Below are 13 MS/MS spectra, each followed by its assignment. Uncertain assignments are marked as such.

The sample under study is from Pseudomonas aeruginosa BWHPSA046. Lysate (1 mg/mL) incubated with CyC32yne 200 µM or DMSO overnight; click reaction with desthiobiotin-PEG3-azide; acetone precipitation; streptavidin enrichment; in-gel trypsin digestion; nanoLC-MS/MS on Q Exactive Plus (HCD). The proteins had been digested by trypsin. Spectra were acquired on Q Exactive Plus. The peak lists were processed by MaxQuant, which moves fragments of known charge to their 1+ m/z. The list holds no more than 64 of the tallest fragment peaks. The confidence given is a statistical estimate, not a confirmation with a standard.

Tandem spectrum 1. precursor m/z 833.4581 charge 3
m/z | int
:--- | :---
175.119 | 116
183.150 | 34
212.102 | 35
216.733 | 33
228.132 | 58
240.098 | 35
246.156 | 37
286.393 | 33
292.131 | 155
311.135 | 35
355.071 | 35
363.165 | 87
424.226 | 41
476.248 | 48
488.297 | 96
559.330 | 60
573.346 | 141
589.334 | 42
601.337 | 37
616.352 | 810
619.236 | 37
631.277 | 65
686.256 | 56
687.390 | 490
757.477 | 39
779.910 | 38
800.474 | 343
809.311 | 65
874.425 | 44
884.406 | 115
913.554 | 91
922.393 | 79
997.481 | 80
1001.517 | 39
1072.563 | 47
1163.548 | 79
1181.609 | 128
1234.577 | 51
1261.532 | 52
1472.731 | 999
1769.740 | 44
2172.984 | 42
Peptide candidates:
  YQALIAKPDDIEDILLAGAAK[Carbamyl]AR, 0.90
Monoisotopic mass: 2497.3540 Da; Error: -0.6 ppm; Explained intensity: 68%; Bonds covered: 13 of 22; Protein match: Tryptophan--tRNA ligase (trpS, Q9HVX6)
Explained peaks:
  175.12 y1
  246.16 y2
  488.30 y4
  559.33 y5
  616.35 y6
  687.39 y7
  800.47 y8
  913.55 y9
  292.13 b2
  363.17 b3
  476.25 b4
  589.33 b5
  1472.73 b13

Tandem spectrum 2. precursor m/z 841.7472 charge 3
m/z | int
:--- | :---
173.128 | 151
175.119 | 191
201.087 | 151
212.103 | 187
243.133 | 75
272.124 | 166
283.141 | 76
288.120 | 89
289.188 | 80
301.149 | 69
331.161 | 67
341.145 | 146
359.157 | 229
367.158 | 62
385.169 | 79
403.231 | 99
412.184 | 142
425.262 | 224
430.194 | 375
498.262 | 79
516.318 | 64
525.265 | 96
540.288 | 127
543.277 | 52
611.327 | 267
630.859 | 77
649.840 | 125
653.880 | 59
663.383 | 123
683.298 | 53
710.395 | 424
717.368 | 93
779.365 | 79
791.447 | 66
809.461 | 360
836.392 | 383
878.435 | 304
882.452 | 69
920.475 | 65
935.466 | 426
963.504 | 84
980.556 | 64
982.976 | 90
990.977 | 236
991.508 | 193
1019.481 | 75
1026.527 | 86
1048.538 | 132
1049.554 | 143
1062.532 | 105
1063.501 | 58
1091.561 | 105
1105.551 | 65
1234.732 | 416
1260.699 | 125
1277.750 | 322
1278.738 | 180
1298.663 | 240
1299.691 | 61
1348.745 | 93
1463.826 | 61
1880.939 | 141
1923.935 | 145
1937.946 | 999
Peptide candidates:
  ASAEAIGC[Carbamidomethyl]ANDDAPSLK[Carbamyl]VVADHIR, 0.90
Monoisotopic mass: 2522.2183 Da; Error: +0.6 ppm; Explained intensity: 38%; Bonds covered: 12 of 23; Protein match: Alanine--tRNA ligase (alaS, Q9I553)
Explained peaks:
  175.12 y1
  425.26 y3
  540.29 y4
  611.33 y5
  710.40 y6
  809.46 y7
  980.56 y8
  882.45 y16 2+
  1923.94 y17
  990.98 y18 2+
  359.16 b4
  430.19 b5
  543.28 b6
  791.45 y7-H2O
  1260.70 y11-NH3
  630.86 y11-NH3 2+
  212.10 b3-H2O
  341.15 b4-H2O
  412.18 b5-H2O
  525.27 b6-H2O
  331.16 a4
  272.12 internal-AEA
  288.12 internal-SAE

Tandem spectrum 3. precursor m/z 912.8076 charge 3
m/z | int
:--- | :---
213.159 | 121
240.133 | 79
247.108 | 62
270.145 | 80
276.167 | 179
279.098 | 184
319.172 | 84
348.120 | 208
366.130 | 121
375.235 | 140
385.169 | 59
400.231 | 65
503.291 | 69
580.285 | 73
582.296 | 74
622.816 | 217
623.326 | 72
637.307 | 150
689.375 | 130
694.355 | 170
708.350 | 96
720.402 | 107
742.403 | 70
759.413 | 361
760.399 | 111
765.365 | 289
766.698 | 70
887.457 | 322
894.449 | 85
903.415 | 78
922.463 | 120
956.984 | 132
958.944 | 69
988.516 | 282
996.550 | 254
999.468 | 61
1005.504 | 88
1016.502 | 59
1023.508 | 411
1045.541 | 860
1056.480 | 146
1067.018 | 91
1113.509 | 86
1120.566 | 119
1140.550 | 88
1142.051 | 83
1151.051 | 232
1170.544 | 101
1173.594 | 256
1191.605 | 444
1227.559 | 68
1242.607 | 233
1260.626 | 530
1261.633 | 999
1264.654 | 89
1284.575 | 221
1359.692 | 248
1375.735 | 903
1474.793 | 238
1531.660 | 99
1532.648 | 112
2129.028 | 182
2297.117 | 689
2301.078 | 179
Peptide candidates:
  LVEHGLASDTPAALVSQGTQAGQQVTR with an M+2 precursor, 0.99
Monoisotopic mass: 2733.4046 Da; Explained intensity: 59%; Bonds covered: 17 of 26
Explained peaks:
  276.17 y2
  375.24 y3
  503.29 y4
  759.41 y7
  887.46 y8
  988.52 y9
  1045.54 y10
  1173.59 y11
  1260.63 y12
  1359.69 y13
  1261.63 y25 2+
  213.16 b2
  240.13 b4 2+
  720.40 b7
  922.46 b9
  1023.51 b10
  1120.57 b11
  1191.61 b12
  1375.74 b14
  1474.79 b15
  1242.61 y12-H2O
  1005.50 b10-H2O
  622.82 b13-H2O 2+
  270.15 internal-TPA
  385.17 internal-DTPA

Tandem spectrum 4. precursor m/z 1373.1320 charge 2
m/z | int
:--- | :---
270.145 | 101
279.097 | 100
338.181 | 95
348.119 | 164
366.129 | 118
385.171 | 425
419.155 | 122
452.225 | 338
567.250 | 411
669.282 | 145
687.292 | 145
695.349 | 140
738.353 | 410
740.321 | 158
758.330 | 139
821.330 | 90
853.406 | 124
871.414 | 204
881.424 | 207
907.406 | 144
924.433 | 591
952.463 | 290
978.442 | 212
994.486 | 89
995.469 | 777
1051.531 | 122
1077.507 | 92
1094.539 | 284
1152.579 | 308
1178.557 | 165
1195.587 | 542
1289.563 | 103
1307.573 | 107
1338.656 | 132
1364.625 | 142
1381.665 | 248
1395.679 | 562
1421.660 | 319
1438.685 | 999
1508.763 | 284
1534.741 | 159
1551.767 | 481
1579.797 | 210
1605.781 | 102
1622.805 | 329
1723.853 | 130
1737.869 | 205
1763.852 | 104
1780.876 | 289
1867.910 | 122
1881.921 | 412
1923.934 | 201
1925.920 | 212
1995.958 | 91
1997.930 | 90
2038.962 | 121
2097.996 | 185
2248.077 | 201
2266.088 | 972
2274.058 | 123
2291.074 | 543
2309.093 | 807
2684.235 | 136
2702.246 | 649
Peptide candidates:
  [Carbamyl]-DNFWVVFQDPEQDLFVTDANFR, 0.15
  VM[Oxidation]TLC[Carbamidomethyl]VEAGIYAAPAYESLRDAEAE, 0.15
Explained peaks (best match):
  1551.77 y13
  952.46 y8-NH3
  1534.74 y13-NH3
  2309.09 y19-NH3
  687.29 b5-H2O
  1364.63 precursor-NH3 2+

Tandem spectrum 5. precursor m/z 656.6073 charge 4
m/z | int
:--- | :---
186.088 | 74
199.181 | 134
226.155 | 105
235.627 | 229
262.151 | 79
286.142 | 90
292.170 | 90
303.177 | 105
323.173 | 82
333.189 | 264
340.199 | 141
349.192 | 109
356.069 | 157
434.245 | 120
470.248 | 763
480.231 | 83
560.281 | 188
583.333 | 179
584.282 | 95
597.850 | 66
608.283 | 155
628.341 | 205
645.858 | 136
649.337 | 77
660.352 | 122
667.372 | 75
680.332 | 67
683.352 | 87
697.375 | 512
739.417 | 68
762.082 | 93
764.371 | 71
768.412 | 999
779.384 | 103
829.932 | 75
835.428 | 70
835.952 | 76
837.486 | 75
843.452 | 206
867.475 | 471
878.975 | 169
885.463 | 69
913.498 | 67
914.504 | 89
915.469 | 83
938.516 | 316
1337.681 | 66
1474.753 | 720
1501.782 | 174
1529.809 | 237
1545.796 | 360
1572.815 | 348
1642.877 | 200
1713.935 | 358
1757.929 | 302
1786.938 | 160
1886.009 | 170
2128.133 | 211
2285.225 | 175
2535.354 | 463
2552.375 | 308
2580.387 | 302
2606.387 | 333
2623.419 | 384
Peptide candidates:
  APK[Carbamyl]GVELVQLAHGNDLAVANIHASR, 0.60
  [Carbamyl]-APKGVELVQLAHGNDLAVANIHASR, 0.30
Protein match: Large ribosomal subunit protein bL25 (rplY, Q9HVC4)
Explained peaks (best match):
  262.15 y2
  333.19 y3
  470.25 y4
  235.63 y4 2+
  583.33 y5
  292.17 y5 2+
  697.38 y6
  349.19 y6 2+
  768.41 y7
  867.48 y8
  434.25 y8 2+
  938.52 y9
  1337.68 y13
  1474.75 y14
  1545.80 y15
  829.93 y16 2+
  1786.94 y17
  1886.01 y18
  2128.13 y20
  762.08 y22 3+
  2552.38 y24
  340.20 b3
  837.49 b8
  1572.82 b15
  843.45 b16 2+
  878.98 b17 2+
  660.35 y13-H2O 2+
  885.46 y17-NH3 2+
  2535.35 y24-NH3
  323.17 b3-NH3
  2623.42 precursor
  186.09 internal-AN
  286.14 internal-GVE

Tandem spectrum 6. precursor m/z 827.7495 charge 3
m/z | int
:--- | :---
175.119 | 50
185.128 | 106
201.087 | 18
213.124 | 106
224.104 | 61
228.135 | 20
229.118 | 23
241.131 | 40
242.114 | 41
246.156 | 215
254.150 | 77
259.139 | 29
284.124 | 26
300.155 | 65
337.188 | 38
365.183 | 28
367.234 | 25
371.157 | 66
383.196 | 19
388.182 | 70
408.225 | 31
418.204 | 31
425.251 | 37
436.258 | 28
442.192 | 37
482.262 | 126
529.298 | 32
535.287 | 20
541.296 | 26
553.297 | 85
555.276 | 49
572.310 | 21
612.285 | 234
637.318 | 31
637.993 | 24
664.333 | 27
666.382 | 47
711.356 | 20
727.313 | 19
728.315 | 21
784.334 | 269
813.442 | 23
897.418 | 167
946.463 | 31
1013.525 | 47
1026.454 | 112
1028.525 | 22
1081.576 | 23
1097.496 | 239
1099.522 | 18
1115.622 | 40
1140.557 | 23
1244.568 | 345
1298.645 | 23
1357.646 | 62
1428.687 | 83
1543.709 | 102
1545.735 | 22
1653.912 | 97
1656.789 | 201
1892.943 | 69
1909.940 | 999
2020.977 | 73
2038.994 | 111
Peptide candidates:
  ALSK[Carbamyl]EPGVLDALFAELGDGHGDAR, 0.90
Monoisotopic mass: 2480.2296 Da; Error: -1.2 ppm; Explained intensity: 79%; Bonds covered: 17 of 23
Explained peaks:
  175.12 y1
  246.16 y2
  418.20 y4
  612.29 y6
  727.31 y7
  784.33 y8
  897.42 y9
  1026.45 y10
  1097.50 y11
  1244.57 y12
  1357.65 y13
  1428.69 y14
  1543.71 y15
  1656.79 y16
  1909.94 y19
  2038.99 y20
  185.13 b2
  572.31 b5
  946.46 y19-H2O 2+
  2020.98 y20-H2O
  1140.56 y22-NH3 2+
  254.15 b3-H2O
  425.25 b4-H2O
  555.28 b5-NH3
  201.09 internal-AE
  229.12 internal-LD
  241.13 internal-SK[Carbamyl]-H2O
  259.14 internal-SK[Carbamyl]
  284.12 internal-EPG
  300.16 internal-LDA
  367.23 internal-PGVL
  388.18 internal-SK[Carbamyl]E
  482.26 internal-PGVLD
  553.30 internal-PGVLDA

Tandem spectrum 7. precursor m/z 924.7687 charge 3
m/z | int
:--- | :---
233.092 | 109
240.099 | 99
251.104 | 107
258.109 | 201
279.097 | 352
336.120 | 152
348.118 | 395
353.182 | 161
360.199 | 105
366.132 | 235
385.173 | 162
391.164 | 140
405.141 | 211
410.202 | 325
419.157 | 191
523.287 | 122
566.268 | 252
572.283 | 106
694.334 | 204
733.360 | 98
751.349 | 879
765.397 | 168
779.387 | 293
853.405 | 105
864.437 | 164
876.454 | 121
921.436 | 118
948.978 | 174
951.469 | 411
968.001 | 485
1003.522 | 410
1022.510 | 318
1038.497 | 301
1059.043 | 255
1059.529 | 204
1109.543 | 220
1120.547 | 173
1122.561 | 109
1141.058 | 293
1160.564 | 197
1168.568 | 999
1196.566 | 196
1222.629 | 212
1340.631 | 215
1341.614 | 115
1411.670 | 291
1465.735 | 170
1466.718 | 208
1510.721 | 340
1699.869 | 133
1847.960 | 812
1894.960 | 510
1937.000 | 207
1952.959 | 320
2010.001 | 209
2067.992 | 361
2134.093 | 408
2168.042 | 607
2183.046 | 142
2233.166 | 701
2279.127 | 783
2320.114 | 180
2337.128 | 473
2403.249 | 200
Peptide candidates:
  IDC[Carbamidomethyl]SPEPPMSEAFNPDYLRQHLR, 0.35
Explained peaks:
  765.40 y12 2+
  864.44 y14-H2O 2+
  2183.05 y18-NH3
  2279.13 y19-H2O

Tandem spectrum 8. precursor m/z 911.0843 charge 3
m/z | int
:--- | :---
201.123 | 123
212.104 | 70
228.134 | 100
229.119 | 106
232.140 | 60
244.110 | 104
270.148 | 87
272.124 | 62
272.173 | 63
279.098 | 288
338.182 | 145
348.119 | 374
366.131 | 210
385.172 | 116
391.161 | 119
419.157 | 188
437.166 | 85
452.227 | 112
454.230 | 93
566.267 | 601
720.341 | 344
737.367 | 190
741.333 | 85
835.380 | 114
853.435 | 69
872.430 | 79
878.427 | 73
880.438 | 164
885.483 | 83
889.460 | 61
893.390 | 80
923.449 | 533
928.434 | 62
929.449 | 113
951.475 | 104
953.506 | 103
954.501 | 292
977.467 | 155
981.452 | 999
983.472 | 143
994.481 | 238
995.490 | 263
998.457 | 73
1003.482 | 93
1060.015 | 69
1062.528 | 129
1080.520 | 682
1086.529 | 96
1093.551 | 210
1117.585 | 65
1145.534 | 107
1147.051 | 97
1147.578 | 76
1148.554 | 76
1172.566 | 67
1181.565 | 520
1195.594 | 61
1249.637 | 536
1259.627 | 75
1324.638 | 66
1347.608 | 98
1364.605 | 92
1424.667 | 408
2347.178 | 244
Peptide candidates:
  YDSAPATDGSGTALGWTEAWKNNYR, 0.75
Explained peaks:
  338.18 y2
  452.23 y3
  566.27 y4
  880.44 y6
  951.48 y7
  1080.52 y8
  1181.57 y9
  1424.67 y11
  279.10 b2
  366.13 b3
  437.17 b4
  1364.61 b15
  348.12 b3-H2O
  419.16 b4-H2O
  385.17 internal-PATD

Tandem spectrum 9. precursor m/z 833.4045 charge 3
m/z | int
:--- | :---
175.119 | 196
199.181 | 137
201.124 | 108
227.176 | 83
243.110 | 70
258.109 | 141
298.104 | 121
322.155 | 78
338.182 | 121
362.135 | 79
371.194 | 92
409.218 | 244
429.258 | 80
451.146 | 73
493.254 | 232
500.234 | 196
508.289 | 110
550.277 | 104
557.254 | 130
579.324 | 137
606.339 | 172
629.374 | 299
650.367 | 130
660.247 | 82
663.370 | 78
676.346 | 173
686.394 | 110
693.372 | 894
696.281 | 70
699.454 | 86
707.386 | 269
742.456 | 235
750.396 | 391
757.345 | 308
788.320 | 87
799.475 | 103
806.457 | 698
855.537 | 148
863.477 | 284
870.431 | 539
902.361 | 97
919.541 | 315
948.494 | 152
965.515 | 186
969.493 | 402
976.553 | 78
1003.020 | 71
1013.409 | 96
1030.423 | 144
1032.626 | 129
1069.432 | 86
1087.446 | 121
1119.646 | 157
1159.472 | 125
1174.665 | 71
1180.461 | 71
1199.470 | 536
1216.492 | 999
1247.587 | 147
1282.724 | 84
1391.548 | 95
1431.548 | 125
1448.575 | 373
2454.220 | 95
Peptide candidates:
  QEIEC[Carbamidomethyl]QNQEYSLLLSIK[Succinyl]M[Oxidation]R, 0.90
Monoisotopic mass: 2497.1829 Da; Error: +3.5 ppm; Explained intensity: 17%; Bonds covered: 12 of 18; Protein match: Keratin, type I cytoskeletal 9 (KRT9, P35527)
Explained peaks:
  175.12 y1
  322.16 y2
  750.40 y5
  863.48 y6
  976.55 y7
  258.11 b2
  371.19 b3
  500.23 b4
  788.32 b6
  902.36 b7
  1030.42 b8
  1159.47 b9
  1013.41 b8-NH3
  1391.55 b11-H2O

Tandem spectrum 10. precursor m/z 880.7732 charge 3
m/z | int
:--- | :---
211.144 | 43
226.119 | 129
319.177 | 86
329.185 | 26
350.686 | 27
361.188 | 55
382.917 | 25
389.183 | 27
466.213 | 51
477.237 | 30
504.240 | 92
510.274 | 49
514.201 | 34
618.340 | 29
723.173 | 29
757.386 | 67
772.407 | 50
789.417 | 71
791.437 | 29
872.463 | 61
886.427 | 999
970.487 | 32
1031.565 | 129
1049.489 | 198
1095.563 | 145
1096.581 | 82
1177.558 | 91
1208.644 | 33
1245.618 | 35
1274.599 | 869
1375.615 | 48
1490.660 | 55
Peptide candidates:
  FK[Carbamyl]M[Oxidation]PILTFIDTPGAYPGIDAEER, 0.30
  [Carbamyl]-FKM[Oxidation]PILTFIDTPGAYPGIDAEER, 0.05
Explained peaks (best match):
  504.24 y4
  886.43 y8
  1049.49 y9
  1177.56 y11
  1274.60 y12
  1490.66 y14
  319.18 b2
  466.21 b3
  789.42 b6
  772.41 b6-NH3
  872.46 b7-H2O
  510.27 b8-H2O 2+
  1095.56 b20-H2O 2+
  211.14 internal-PI
  226.12 internal-PGA
  389.18 internal-PGAY
  477.24 internal-TFID

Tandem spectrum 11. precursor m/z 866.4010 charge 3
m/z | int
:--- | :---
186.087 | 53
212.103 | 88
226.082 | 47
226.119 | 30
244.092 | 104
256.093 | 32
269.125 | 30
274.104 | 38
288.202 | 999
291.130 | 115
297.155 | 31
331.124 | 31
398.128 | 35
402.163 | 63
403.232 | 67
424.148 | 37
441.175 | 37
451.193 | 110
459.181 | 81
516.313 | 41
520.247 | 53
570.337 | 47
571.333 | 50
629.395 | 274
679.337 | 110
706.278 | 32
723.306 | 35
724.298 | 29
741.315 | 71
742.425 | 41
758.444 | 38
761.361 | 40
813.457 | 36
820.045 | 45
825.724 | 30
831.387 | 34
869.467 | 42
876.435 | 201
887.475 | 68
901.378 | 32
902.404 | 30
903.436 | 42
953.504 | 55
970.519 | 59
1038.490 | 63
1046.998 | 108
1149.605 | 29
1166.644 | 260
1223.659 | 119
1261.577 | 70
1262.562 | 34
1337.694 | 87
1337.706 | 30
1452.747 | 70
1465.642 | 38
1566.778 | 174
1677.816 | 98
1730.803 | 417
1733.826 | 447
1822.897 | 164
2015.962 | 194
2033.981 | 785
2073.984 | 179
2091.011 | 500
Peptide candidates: not identified

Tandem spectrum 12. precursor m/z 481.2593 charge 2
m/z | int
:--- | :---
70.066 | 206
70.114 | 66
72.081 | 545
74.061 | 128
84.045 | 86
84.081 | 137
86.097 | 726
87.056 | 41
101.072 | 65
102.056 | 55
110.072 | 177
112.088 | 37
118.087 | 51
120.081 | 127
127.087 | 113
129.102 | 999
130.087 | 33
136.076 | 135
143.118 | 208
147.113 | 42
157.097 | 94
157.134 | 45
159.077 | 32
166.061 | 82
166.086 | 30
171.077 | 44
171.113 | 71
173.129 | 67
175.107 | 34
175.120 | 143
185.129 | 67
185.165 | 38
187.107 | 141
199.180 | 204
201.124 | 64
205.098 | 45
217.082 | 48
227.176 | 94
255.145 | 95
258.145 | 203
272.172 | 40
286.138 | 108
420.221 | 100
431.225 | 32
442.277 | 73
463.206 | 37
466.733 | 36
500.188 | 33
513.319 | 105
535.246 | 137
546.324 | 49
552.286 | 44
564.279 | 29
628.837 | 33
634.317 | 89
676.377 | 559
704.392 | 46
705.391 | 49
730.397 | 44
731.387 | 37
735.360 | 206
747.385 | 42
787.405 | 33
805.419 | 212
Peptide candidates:
  [Carbamidomethyl]-VEYAAVPR, 0.85
Monoisotopic mass: 960.5029 Da; Error: +1.2 ppm; Explained intensity: 51%; Bonds covered: 6 of 7; Protein match: Selenide, water dikinase (selD, Q9I383)
Explained peaks:
  175.12 y1
  272.17 y2
  442.28 y4
  513.32 y5
  676.38 y6
  805.42 y7
  157.10 b1
  286.14 b2
  787.41 b7
  255.15 y2-NH3
  129.10 a1
  258.15 a2
  143.12 internal-AV-CO
  171.11 internal-AV
  70.07 P immonium
  72.08 V immonium
  84.05 E-H2O immonium
  102.06 E immonium
  112.09 R-NH3 immonium
  136.08 Y immonium

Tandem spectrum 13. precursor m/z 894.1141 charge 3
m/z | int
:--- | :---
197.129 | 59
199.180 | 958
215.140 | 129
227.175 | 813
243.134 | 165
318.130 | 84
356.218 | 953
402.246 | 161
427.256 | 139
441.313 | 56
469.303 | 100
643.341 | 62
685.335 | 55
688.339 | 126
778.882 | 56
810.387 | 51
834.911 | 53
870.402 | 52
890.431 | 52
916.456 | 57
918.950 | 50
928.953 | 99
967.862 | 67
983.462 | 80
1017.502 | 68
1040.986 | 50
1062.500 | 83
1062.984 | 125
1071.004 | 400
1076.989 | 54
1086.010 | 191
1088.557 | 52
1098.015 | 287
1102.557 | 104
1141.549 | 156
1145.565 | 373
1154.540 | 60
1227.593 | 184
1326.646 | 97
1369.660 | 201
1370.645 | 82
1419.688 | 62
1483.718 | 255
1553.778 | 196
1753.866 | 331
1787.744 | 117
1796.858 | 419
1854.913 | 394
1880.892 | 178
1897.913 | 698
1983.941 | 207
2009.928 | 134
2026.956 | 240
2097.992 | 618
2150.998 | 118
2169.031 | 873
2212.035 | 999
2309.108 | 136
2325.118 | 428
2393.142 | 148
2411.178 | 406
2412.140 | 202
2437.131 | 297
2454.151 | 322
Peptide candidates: unidentified